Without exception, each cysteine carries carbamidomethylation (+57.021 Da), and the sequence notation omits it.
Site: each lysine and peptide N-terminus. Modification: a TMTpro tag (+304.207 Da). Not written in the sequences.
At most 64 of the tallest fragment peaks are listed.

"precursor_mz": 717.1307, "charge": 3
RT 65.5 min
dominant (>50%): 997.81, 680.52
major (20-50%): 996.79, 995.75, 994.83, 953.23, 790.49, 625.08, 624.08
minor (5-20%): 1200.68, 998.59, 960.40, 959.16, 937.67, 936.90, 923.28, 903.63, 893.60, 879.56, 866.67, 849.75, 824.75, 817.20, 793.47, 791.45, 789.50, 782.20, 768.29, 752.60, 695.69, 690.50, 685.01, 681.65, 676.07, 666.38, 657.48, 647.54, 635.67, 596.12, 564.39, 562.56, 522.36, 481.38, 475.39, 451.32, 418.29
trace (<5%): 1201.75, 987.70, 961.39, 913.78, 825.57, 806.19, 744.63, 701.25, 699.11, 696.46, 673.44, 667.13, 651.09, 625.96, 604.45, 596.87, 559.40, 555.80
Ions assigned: 451.32 -> y1 +K; 564.39 -> y2 +L; 790.49 -> y4 +PE; 903.63 -> y5 +I; 1200.68 -> y8 +PAE; 817.20 -> y9²⁺ +K; 866.67 -> y10²⁺ +V; 418.29 -> b1 +I; 475.39 -> b3²⁺ +VK; 559.40 -> b5²⁺ +PA; 624.08 -> b6²⁺ +E; 680.52 -> b7²⁺ +I; 793.47 -> b9²⁺ +PE; 791.45 -> y4+i; 1201.75 -> y8+i
Proposed peptide: IVKPAEIPELK
Estimated probability: 0.99
Lower-ranked matches: -
Chemical formula: C82[13C]21H176N16[15N]6O25; Mass error: -0.0 ppm; Matched intensity: 39%; Backbone bonds with an ion: 8 of 10; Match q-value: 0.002; Taxon: Homo sapiens; Measured neutral mass: 2148.370 Da; Order taken from the database: P4-A5, P8-E9

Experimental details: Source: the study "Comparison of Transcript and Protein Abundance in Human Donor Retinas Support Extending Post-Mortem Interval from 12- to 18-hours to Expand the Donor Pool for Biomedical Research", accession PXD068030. Source organism: Homo sapiens. Conditions of this sample: material: retina (macular punch inferior to fovea); mixed in multiplex: post-mortem interval 12 h and 18 h, 7 donors; fraction: high pH fraction 33% acetonitrile. The protease used was trypsin. These are CID spectra acquired on Orbitrap Eclipse. The fragment scans are low resolution (about ±0.5 m/z).